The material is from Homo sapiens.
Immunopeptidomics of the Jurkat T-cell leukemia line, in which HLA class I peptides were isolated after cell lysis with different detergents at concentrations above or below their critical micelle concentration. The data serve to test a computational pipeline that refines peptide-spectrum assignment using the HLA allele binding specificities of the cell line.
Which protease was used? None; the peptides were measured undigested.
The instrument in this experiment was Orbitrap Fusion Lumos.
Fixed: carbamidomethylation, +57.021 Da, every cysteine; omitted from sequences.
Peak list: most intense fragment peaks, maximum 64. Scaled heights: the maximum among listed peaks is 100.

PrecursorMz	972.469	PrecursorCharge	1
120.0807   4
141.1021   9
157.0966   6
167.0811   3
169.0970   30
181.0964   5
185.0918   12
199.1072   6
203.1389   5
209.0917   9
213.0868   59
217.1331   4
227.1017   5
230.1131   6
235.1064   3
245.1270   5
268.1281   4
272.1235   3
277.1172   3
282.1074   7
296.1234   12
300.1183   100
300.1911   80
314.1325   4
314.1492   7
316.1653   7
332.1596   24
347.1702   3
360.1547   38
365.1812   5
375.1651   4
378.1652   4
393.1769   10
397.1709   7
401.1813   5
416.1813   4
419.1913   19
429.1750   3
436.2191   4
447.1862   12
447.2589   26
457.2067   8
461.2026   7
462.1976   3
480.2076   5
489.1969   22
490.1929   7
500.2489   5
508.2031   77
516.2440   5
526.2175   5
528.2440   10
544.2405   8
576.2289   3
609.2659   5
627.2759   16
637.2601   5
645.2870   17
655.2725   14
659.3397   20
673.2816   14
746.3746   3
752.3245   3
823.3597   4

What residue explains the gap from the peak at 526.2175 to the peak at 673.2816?
Spacing 147.0641 -> phenylalanine (F), residue mass 147.0684.

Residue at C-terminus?
Leucine or isoleucine (L/I).

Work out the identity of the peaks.
203.1389 = y2+, 300.1911 = y3+, 447.2589 = y4+, 659.3397 = y6+, 746.3746 = y7+, 227.1017 = b2+, 314.1325 = b3+, 526.2175 = b5+, 673.2816 = b6+, 393.1769 = b4-H2O+, 508.2031 = b5-H2O+, 655.2725 = b6-H2O+, 752.3245 = b7-H2O+, 823.3597 = b8-H2O+, 199.1072 = a2+, 645.2870 = a6+, 282.1074 = int(SPD-H2O), 300.1183 = int(SPD), 316.1653 = int(FPA), 360.1547 = int(PDF), 397.1709 = int(PSPD), 447.1862 = int(SPDF), 457.2067 = int(PDFP), 528.2440 = int(PDFPA), 544.2405 = int(PSPDF), 120.0807 = F immonium

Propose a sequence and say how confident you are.
EPSPDFPAL
Posterior probability: 99%

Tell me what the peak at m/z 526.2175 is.
At m/z 526.2175: b5+, corresponding to the first 5 residues (EPSPD), charge 1+.

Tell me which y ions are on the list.
y2, y3, y4, y6 and y7.

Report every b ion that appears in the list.
b2, b3, b5 and b6.

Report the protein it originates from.
Phosphatidylinositol 3-kinase regulatory subunit beta (PIK3R2, O00459), residues 274 to 282.